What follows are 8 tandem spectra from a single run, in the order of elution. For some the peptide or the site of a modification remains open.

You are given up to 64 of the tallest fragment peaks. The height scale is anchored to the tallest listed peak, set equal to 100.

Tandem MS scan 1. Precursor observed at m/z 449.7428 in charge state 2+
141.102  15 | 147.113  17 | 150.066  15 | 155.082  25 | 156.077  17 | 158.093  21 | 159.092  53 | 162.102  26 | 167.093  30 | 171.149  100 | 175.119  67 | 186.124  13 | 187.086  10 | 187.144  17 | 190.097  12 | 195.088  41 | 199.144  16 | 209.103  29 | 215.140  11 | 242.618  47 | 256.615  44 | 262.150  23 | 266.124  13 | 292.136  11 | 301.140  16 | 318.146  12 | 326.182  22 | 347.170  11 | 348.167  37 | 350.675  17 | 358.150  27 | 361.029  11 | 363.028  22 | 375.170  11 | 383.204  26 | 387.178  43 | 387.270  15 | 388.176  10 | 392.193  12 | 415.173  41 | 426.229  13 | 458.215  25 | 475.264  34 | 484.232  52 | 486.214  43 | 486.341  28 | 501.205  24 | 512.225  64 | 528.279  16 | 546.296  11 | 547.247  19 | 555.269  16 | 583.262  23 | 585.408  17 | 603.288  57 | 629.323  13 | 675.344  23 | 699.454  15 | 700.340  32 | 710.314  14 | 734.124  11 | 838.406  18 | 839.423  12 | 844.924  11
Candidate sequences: {"VVPGYGHAV": 0.55, "something unlisted": 0.45}
Peak identities:
141.102  15 [?] | 147.113  17 [?] | 150.066  15 [?] | 155.082  25 [?] | 156.077  17 [?] | 158.093  21 [?] | 159.092  53 [?] | 162.102  26 [?] | 167.093  30 [?] | 171.149  100 [a2] | 175.119  67 [?] | 186.124  13 [?] | 187.086  10 [?] | 187.144  17 [?] | 190.097  12 [?] | 195.088  41 [?] | 199.144  16 [b2] | 209.103  29 [?] | 215.140  11 [?] | 242.618  47 [?] | 256.615  44 [?] | 262.150  23 [?] | 266.124  13 [?] | 292.136  11 [?] | 301.140  16 [?] | 318.146  12 [?] | 326.182  22 [y3] | 347.170  11 [?] | 348.167  37 [?] | 350.675  17 [y7++] | 358.150  27 [?] | 361.029  11 [?] | 363.028  22 [?] | 375.170  11 [?] | 383.204  26 [y4] | 387.178  43 [?] | 387.270  15 [?] | 388.176  10 [?] | 392.193  12 [?] | 415.173  41 [?] | 426.229  13 [?] | 458.215  25 [?] | 475.264  34 [?] | 484.232  52 [?] | 486.214  43 [?] | 486.341  28 [?] | 501.205  24 [?] | 512.225  64 [?] | 528.279  16 [?] | 546.296  11 [?] | 547.247  19 [?] | 555.269  16 [?] | 583.262  23 [?] | 585.408  17 [?] | 603.288  57 [y6] | 629.323  13 [?] | 675.344  23 [?] | 699.454  15 [?] | 700.340  32 [y7] | 710.314  14 [?] | 734.124  11 [?] | 838.406  18 [?] | 839.423  12 [?] | 844.924  11 [?]

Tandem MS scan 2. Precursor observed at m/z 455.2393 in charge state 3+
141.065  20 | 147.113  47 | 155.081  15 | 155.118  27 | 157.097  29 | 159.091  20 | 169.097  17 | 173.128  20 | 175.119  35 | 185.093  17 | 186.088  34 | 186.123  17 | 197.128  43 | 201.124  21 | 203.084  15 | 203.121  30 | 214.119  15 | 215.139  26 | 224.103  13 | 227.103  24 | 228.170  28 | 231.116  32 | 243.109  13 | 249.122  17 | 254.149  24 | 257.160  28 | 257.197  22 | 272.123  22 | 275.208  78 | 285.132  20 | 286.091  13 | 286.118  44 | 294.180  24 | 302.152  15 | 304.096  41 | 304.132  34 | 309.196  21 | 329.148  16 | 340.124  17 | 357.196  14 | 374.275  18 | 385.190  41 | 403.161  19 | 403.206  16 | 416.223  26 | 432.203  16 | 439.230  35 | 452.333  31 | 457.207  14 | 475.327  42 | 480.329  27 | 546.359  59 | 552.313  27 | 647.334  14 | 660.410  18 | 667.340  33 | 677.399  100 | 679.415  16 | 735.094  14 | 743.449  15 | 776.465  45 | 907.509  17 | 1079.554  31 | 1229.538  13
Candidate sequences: {"AGGVGDMVMATVKK": 0.99}
Calculated mass: 1362.6999 Da; Bond coverage: 10 of 13; Taxon: Madurella mycetomatis; Cleavage: one end was not made by the enzyme; Stretches of unproven order: A1-G3, G5-D6
Peak identities:
141.065  20 [?] | 147.113  47 [y1] | 155.081  15 [?] | 155.118  27 [?] | 157.097  29 [?] | 159.091  20 [?] | 169.097  17 [?] | 173.128  20 [?] | 175.119  35 [?] | 185.093  17 [?] | 186.088  34 [b3] | 186.123  17 [?] | 197.128  43 [?] | 201.124  21 [?] | 203.084  15 [?] | 203.121  30 [?] | 214.119  15 [int. GGV] | 215.139  26 [?] | 224.103  13 [?] | 227.103  24 [?] | 228.170  28 [?] | 231.116  32 [?] | 243.109  13 [?] | 249.122  17 [?] | 254.149  24 [?] | 257.160  28 [?] | 257.197  22 [y2-H2O] | 272.123  22 [int. VGD] | 275.208  78 [y2] | 285.132  20 [?] | 286.091  13 [?] | 286.118  44 [?] | 294.180  24 [?] | 302.152  15 [int. VMA] | 304.096  41 [int. GDM] | 304.132  34 [int. MAT] | 309.196  21 [?] | 329.148  16 [?] | 340.124  17 [?] | 357.196  14 [?] | 374.275  18 [y3] | 385.190  41 [?] | 403.161  19 [?] | 403.206  16 [?] | 416.223  26 [?] | 432.203  16 [?] | 439.230  35 [?] | 452.333  31 [?] | 457.207  14 [b6] | 475.327  42 [y4] | 480.329  27 [?] | 546.359  59 [y5] | 552.313  27 [?] | 647.334  14 [?] | 660.410  18 [?] | 667.340  33 [?] | 677.399  100 [y6] | 679.415  16 [?] | 735.094  14 [?] | 743.449  15 [?] | 776.465  45 [y7] | 907.509  17 [y8] | 1079.554  31 [y10] | 1229.538  13 [?]

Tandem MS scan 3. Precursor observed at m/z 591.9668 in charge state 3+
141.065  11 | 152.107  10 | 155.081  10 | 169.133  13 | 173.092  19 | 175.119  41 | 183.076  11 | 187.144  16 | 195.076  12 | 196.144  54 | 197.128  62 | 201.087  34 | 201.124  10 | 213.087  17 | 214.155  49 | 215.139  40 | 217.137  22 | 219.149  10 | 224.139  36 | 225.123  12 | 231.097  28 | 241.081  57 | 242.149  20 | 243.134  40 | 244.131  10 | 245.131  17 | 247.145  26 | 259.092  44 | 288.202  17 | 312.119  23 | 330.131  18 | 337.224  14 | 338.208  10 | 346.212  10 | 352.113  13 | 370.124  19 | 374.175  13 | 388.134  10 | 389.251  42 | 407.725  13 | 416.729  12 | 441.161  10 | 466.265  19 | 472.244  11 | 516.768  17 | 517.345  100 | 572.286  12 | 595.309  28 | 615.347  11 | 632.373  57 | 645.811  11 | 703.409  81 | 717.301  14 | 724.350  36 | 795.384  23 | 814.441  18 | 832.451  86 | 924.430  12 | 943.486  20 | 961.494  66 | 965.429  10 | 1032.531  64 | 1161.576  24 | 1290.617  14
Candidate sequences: {"QLLEEEAEEADKTLR": 0.99}
Calculated mass: 1772.8792 Da; Bond coverage: 12 of 14; Taxon: Madurella mycetomatis; Cleavage: one end was not made by the enzyme; Stretches of unproven order: Q1-L2, L3-E4
Peak identities:
141.065  11 [?] | 152.107  10 [?] | 155.081  10 [?] | 169.133  13 [?] | 173.092  19 [int. EA-CO] | 175.119  41 [y1] | 183.076  11 [int. EA-H2O] | 187.144  16 [int. TL-CO] | 195.076  12 [?] | 196.144  54 [?] | 197.128  62 [int. TL-H2O] | 201.087  34 [int. EA] | 201.124  10 [?] | 213.087  17 [?] | 214.155  49 [a2] | 215.139  40 [int. TL] | 217.137  22 [?] | 219.149  10 [?] | 224.139  36 [b2-H2O] | 225.123  12 [b2-NH3] | 231.097  28 [int. EE-CO] | 241.081  57 [int. EE-H2O] | 242.149  20 [b2] | 243.134  40 [int. LE] | 244.131  10 [int. DK] | 245.131  17 [?] | 247.145  26 [?] | 259.092  44 [int. EE] | 288.202  17 [y2] | 312.119  23 [int. EEA-H2O] | 330.131  18 [int. EEA] | 337.224  14 [b3-H2O] | 338.208  10 [b3-NH3] | 346.212  10 [?] | 352.113  13 [?] | 370.124  19 [int. EEE-H2O] | 374.175  13 [?] | 388.134  10 [int. EEE] | 389.251  42 [y3] | 407.725  13 [y7-H2O++] | 416.729  12 [y7++] | 441.161  10 [?] | 466.265  19 [b4-H2O] | 472.244  11 [y8-H2O++] | 516.768  17 [y9++] | 517.345  100 [y4] | 572.286  12 [y10-H2O++] | 595.309  28 [b5-H2O] | 615.347  11 [y5-NH3] | 632.373  57 [y5] | 645.811  11 [y11++] | 703.409  81 [y6] | 717.301  14 [?] | 724.350  36 [b6-H2O] | 795.384  23 [b7-H2O] | 814.441  18 [y7-H2O] | 832.451  86 [y7] | 924.430  12 [b8-H2O] | 943.486  20 [y8-H2O] | 961.494  66 [y8] | 965.429  10 [?] | 1032.531  64 [y9] | 1161.576  24 [y10] | 1290.617  14 [y11]

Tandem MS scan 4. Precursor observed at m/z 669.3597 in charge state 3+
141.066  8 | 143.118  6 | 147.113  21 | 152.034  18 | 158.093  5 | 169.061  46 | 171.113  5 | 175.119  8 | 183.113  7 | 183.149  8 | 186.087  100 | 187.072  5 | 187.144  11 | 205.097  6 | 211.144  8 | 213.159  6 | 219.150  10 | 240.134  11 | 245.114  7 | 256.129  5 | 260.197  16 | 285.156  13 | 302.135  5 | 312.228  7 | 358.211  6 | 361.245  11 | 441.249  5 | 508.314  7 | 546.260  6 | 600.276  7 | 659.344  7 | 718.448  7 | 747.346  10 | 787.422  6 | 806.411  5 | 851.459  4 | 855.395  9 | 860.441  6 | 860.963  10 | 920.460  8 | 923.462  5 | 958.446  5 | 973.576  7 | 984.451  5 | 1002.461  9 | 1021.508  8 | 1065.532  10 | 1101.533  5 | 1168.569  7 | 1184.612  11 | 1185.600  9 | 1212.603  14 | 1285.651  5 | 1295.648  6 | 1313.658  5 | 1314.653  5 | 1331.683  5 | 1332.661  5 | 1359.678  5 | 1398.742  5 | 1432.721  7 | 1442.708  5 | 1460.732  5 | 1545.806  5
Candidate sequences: {"GQVFGEEQRPGTPLFTIK isolated at M+2": 0.90}
Calculated mass: 2003.0476 Da; Bond coverage: 8 of 17; Taxon: Madurella mycetomatis; Stretches of unproven order: G1-Q2, F4-R9, P10-T12, P13-L14
Peak identities:
141.066  8 [?] | 143.118  6 [?] | 147.113  21 [y1] | 152.034  18 [?] | 158.093  5 [a2] | 169.061  46 [b2-NH3] | 171.113  5 [?] | 175.119  8 [?] | 183.113  7 [?] | 183.149  8 [int. PL-CO] | 186.087  100 [b2] | 187.072  5 [int. GE] | 187.144  11 [?] | 205.097  6 [int. FG] | 211.144  8 [int. PL] | 213.159  6 [?] | 219.150  10 [?] | 240.134  11 [?] | 245.114  7 [?] | 256.129  5 [int. PGT] | 260.197  16 [y2] | 285.156  13 [b3] | 302.135  5 [?] | 312.228  7 [?] | 358.211  6 [int. PLF] | 361.245  11 [y3] | 441.249  5 [?] | 508.314  7 [y4] | 546.260  6 [?] | 600.276  7 [b6-H2O] | 659.344  7 [?] | 718.448  7 [y6] | 747.346  10 [?] | 787.422  6 [?] | 806.411  5 [?] | 851.459  4 [y15-H2O++] | 855.395  9 [?] | 860.441  6 [?] | 860.963  10 [?] | 920.460  8 [?] | 923.462  5 [?] | 958.446  5 [?] | 973.576  7 [y9] | 984.451  5 [?] | 1002.461  9 [?] | 1021.508  8 [?] | 1065.532  10 [?] | 1101.533  5 [?] | 1168.569  7 [?] | 1184.612  11 [?] | 1185.600  9 [?] | 1212.603  14 [?] | 1285.651  5 [?] | 1295.648  6 [?] | 1313.658  5 [?] | 1314.653  5 [?] | 1331.683  5 [?] | 1332.661  5 [?] | 1359.678  5 [?] | 1398.742  5 [?] | 1432.721  7 [?] | 1442.708  5 [?] | 1460.732  5 [?] | 1545.806  5 [?]

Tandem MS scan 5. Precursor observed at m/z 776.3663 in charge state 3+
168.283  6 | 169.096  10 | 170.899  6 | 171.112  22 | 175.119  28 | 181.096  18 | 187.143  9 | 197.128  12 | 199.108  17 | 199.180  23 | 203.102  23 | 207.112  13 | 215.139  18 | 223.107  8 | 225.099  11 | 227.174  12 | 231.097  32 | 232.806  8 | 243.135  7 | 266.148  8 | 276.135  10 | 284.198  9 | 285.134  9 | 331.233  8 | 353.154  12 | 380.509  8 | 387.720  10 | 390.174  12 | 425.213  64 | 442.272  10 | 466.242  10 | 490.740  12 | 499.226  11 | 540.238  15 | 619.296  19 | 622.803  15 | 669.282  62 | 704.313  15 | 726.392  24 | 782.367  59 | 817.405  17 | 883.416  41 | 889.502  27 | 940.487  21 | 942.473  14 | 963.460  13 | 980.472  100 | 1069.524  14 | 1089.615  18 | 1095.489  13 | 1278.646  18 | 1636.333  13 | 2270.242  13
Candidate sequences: {"LIQSHFVDEYDPTIEDSYR": 0.99}
Calculated mass: 2326.0754 Da; Bond coverage: 13 of 18; Taxon: Madurella mycetomatis; Cleavage: one end was not made by the enzyme; Stretches of unproven order: Q3-S4, H5-F6, V7-D8, S17-Y18
Peak identities:
168.283  6 [?] | 169.096  10 [?] | 170.899  6 [?] | 171.112  22 [int. PT-CO] | 175.119  28 [y1] | 181.096  18 [int. PT-H2O] | 187.143  9 [int. TI-CO] | 197.128  12 [int. TI-H2O] | 199.108  17 [int. PT] | 199.180  23 [a2] | 203.102  23 [?] | 207.112  13 [?] | 215.139  18 [int. TI] | 223.107  8 [?] | 225.099  11 [int. SH] | 227.174  12 [b2] | 231.097  32 [?] | 232.806  8 [?] | 243.135  7 [int. IE] | 266.148  8 [?] | 276.135  10 [?] | 284.198  9 [?] | 285.134  9 [int. HF] | 331.233  8 [?] | 353.154  12 [int. QSH] | 380.509  8 [?] | 387.720  10 [?] | 390.174  12 [?] | 425.213  64 [y3] | 442.272  10 [b4] | 466.242  10 [int. IQSH] | 490.740  12 [y8++] | 499.226  11 [int. HFVD] | 540.238  15 [y4] | 619.296  19 [?] | 622.803  15 [?] | 669.282  62 [y5] | 704.313  15 [?] | 726.392  24 [b6] | 782.367  59 [y6] | 817.405  17 [?] | 883.416  41 [y7] | 889.502  27 [?] | 940.487  21 [b8] | 942.473  14 [?] | 963.460  13 [?] | 980.472  100 [y8] | 1069.524  14 [b9] | 1089.615  18 [?] | 1095.489  13 [y9] | 1278.646  18 [?] | 1636.333  13 [?] | 2270.242  13 [?]

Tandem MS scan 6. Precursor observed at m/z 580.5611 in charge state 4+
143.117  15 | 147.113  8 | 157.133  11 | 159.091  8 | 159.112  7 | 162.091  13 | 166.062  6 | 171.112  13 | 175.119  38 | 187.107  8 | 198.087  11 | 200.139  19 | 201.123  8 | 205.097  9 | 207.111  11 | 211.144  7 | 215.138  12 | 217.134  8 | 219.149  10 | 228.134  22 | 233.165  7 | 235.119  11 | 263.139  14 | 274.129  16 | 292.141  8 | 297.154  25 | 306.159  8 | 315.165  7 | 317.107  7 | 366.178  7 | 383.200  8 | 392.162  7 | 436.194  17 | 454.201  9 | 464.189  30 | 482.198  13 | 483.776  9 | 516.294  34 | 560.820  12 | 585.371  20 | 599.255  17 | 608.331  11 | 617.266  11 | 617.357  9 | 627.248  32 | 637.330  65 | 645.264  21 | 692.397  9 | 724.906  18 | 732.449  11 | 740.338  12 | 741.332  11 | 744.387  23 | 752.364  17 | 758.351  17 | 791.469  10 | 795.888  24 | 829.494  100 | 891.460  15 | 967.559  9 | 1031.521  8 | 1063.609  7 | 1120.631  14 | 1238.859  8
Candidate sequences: {"ENTHYIIGSAIGPHPFPTIVR": 0.99}
Calculated mass: 2318.2172 Da; Bond coverage: 12 of 20; Taxon: Madurella mycetomatis; Cleavage: one end was not made by the enzyme; Stretches of unproven order: E1-H4, G8-A10, P17-V20
Peak identities:
143.117  15 [?] | 147.113  8 [?] | 157.133  11 [?] | 159.091  8 [?] | 159.112  7 [?] | 162.091  13 [?] | 166.062  6 [?] | 171.112  13 [?] | 175.119  38 [y1] | 187.107  8 [?] | 198.087  11 [?] | 200.139  19 [?] | 201.123  8 [?] | 205.097  9 [?] | 207.111  11 [?] | 211.144  7 [?] | 215.138  12 [?] | 217.134  8 [?] | 219.149  10 [?] | 228.134  22 [?] | 233.165  7 [?] | 235.119  11 [?] | 263.139  14 [?] | 274.129  16 [?] | 292.141  8 [int. GPH] | 297.154  25 [?] | 306.159  8 [?] | 315.165  7 [?] | 317.107  7 [?] | 366.178  7 [?] | 383.200  8 [?] | 392.162  7 [?] | 436.194  17 [?] | 454.201  9 [?] | 464.189  30 [b4-H2O] | 482.198  13 [b4] | 483.776  9 [y8++] | 516.294  34 [?] | 560.820  12 [y10++] | 585.371  20 [y5] | 599.255  17 [?] | 608.331  11 [?] | 617.266  11 [a5] | 617.357  9 [y11++] | 627.248  32 [b5-H2O] | 637.330  65 [?] | 645.264  21 [b5] | 692.397  9 [?] | 724.906  18 [y14++] | 732.449  11 [y6] | 740.338  12 [b6-H2O] | 741.332  11 [b6-NH3] | 744.387  23 [?] | 752.364  17 [?] | 758.351  17 [b6] | 791.469  10 [?] | 795.888  24 [?] | 829.494  100 [y7] | 891.460  15 [?] | 967.559  9 [?] | 1031.521  8 [?] | 1063.609  7 [y9] | 1120.631  14 [y10] | 1238.859  8 [?]

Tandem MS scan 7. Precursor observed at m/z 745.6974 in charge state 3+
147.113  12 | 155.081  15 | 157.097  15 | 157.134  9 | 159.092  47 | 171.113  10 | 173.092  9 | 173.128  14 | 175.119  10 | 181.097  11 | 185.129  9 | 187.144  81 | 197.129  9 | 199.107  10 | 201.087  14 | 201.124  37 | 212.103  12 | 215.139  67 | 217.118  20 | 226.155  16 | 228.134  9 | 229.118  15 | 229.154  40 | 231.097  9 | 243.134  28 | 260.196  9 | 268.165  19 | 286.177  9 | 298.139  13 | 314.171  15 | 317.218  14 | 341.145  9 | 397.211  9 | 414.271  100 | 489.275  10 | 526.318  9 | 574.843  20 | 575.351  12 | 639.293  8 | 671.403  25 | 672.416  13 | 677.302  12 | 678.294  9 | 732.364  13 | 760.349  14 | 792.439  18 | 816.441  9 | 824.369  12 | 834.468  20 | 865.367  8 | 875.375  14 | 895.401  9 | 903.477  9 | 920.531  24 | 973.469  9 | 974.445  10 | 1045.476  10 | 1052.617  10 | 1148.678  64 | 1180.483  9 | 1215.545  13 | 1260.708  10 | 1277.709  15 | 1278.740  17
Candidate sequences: {"GVAAQHSQDYSAWYGSIPGLK": 0.90}
Calculated mass: 2234.0756 Da; Bond coverage: 9 of 20; Taxon: Madurella mycetomatis; Cleavage: one end was not made by the enzyme; Stretches of unproven order: G1-V2, A4-A12, G15-I17
Peak identities:
147.113  12 [y1] | 155.081  15 [?] | 157.097  15 [b2] | 157.134  9 [?] | 159.092  47 [imm W] | 171.113  10 [?] | 173.092  9 [?] | 173.128  14 [?] | 175.119  10 [?] | 181.097  11 [?] | 185.129  9 [?] | 187.144  81 [?] | 197.129  9 [?] | 199.107  10 [?] | 201.087  14 [?] | 201.124  37 [?] | 212.103  12 [?] | 215.139  67 [?] | 217.118  20 [?] | 226.155  16 [?] | 228.134  9 [b3] | 229.118  15 [?] | 229.154  40 [?] | 231.097  9 [?] | 243.134  28 [?] | 260.196  9 [y2] | 268.165  19 [int. IPG] | 286.177  9 [?] | 298.139  13 [?] | 314.171  15 [?] | 317.218  14 [y3] | 341.145  9 [?] | 397.211  9 [?] | 414.271  100 [y4] | 489.275  10 [?] | 526.318  9 [?] | 574.843  20 [?] | 575.351  12 [?] | 639.293  8 [?] | 671.403  25 [y7] | 672.416  13 [?] | 677.302  12 [?] | 678.294  9 [?] | 732.364  13 [?] | 760.349  14 [?] | 792.439  18 [?] | 816.441  9 [?] | 824.369  12 [?] | 834.468  20 [y8] | 865.367  8 [?] | 875.375  14 [?] | 895.401  9 [?] | 903.477  9 [?] | 920.531  24 [?] | 973.469  9 [?] | 974.445  10 [?] | 1045.476  10 [?] | 1052.617  10 [?] | 1148.678  64 [?] | 1180.483  9 [?] | 1215.545  13 [b12] | 1260.708  10 [?] | 1277.709  15 [?] | 1278.740  17 [?]

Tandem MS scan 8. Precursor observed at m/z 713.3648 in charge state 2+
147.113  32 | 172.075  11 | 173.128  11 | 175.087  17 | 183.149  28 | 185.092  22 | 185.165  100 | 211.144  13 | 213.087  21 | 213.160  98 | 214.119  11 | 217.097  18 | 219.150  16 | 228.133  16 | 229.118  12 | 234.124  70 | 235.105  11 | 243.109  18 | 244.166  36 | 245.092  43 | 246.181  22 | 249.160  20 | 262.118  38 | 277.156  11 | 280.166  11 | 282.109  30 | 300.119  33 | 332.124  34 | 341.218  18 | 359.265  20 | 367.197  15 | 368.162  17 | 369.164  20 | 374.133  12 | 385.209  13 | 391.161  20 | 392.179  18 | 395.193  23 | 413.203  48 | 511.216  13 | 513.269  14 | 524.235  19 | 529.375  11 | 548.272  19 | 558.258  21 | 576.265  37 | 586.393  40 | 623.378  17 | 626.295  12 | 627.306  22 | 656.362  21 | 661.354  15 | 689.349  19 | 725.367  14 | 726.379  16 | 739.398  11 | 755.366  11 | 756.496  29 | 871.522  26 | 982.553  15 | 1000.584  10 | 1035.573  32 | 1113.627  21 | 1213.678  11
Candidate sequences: {"NFEPSLDYIVTK": 0.35, "something unlisted": 0.65}
Peak identities:
147.113  32 [y1] | 172.075  11 [?] | 173.128  11 [?] | 175.087  17 [?] | 183.149  28 [?] | 185.092  22 [?] | 185.165  100 [?] | 211.144  13 [?] | 213.087  21 [?] | 213.160  98 [?] | 214.119  11 [?] | 217.097  18 [?] | 219.150  16 [?] | 228.133  16 [?] | 229.118  12 [?] | 234.124  70 [a2] | 235.105  11 [?] | 243.109  18 [?] | 244.166  36 [?] | 245.092  43 [b2-NH3] | 246.181  22 [?] | 249.160  20 [?] | 262.118  38 [b2] | 277.156  11 [?] | 280.166  11 [?] | 282.109  30 [?] | 300.119  33 [?] | 332.124  34 [?] | 341.218  18 [?] | 359.265  20 [?] | 367.197  15 [?] | 368.162  17 [?] | 369.164  20 [?] | 374.133  12 [b3-NH3] | 385.209  13 [?] | 391.161  20 [b3] | 392.179  18 [?] | 395.193  23 [?] | 413.203  48 [?] | 511.216  13 [?] | 513.269  14 [?] | 524.235  19 [?] | 529.375  11 [?] | 548.272  19 [?] | 558.258  21 [?] | 576.265  37 [?] | 586.393  40 [?] | 623.378  17 [y5] | 626.295  12 [?] | 627.306  22 [?] | 656.362  21 [?] | 661.354  15 [?] | 689.349  19 [?] | 725.367  14 [?] | 726.379  16 [?] | 739.398  11 [?] | 755.366  11 [?] | 756.496  29 [?] | 871.522  26 [?] | 982.553  15 [?] | 1000.584  10 [?] | 1035.573  32 [y9] | 1113.627  21 [?] | 1213.678  11 [?]

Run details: Source organism: Madurella mycetomatis. Mycelia grown 7 days in iron-deplete medium, ground in liquid nitrogen, SDS lysis, FASP tryptic digest; 250 ng peptides on Dionex RSLCnano with Q Exactive, 2 h 13 min gradient, Top15 DDA; Proteome Discoverer search. Sample details: strain: MM55; material: mycelia; treatment: iron limitation; time: 7 days; medium: iron-deplete yeast nitrogen base with glucose and glutamine, pH 6.5; extract: SDS lysate, FASP tryptic digest. Enzymatic digestion was performed using trypsin. Fragment spectra were generated by HCD and measured on Q Exactive.